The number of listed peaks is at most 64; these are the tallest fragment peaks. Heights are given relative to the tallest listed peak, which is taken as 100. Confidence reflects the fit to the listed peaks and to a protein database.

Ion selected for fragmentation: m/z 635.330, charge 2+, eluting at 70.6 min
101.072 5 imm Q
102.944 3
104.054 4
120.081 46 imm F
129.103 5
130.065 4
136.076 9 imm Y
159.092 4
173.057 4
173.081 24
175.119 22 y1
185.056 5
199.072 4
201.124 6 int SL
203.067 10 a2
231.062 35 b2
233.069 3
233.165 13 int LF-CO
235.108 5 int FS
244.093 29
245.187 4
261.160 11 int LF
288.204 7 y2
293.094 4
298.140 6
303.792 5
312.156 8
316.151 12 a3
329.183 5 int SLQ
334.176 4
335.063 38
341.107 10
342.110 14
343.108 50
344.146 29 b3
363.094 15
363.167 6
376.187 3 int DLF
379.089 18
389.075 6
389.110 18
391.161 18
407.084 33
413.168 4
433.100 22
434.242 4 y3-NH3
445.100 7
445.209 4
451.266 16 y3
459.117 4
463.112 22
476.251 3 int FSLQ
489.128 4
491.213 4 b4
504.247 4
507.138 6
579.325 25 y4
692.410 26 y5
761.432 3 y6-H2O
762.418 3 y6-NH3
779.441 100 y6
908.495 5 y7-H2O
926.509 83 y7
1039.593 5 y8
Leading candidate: DDLFSLQYIR
Confidence: confident, 99%
Modifications: none; Molecular formula: C58H88N14O18; Monoisotopic mass: 1268.6401 Da; Intensity explained: 54%; Bond coverage: 8 of 9; Protein: NudC domain-containing protein 1 (LOC116296445, A0A6P8I5Q9); Observed mass: 1268.645 Da

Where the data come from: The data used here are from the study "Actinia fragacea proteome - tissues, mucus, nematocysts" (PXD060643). The sample originates from Actinia fragacea. The sample: extract: SDT buffer protein extract, trypsin digest. Digestion was done with trypsin. Fragmentation by HCD; spectra measured on Q Exactive HF.